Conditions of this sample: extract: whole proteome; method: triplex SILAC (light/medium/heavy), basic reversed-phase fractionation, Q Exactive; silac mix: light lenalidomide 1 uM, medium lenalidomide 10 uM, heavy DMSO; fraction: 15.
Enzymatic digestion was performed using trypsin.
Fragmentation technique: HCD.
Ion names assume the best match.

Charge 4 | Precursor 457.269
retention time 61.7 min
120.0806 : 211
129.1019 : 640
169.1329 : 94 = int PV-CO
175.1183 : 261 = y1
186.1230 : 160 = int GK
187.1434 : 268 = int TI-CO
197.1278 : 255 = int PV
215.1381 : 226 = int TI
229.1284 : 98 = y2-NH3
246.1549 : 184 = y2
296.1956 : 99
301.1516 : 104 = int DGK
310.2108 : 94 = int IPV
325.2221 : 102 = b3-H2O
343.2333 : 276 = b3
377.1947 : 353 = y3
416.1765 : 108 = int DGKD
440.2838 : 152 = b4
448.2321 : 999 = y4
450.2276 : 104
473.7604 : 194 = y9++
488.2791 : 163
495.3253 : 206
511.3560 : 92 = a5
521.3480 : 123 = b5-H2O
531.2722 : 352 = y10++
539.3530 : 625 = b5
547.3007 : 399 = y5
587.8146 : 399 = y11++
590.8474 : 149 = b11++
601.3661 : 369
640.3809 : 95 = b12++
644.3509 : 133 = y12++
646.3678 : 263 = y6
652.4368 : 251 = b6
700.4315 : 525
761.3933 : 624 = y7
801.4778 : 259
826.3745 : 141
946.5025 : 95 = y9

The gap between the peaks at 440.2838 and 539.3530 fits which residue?
Here the gap is 99.0692, a match for valine (V) with its residue mass of 99.0684.

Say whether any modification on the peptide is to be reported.
Modifications to report: none.

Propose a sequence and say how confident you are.
* KTIPVILDGKDVVAMAR - 0.99

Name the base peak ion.
Ion: y4. m/z: 448.2321. Corresponds to the last 4 residues (AMAR), charge 1+.

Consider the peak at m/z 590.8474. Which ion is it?
m/z 590.8474 is b11++: the first 11 residues (KTIPVILDGKD), charge 2+.

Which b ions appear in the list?
b3, b4, b5, b6, b11 and b12.

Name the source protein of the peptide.
ATP-dependent RNA helicase DDX54 (DDX54, Q8TDD1), residues 125 to 141.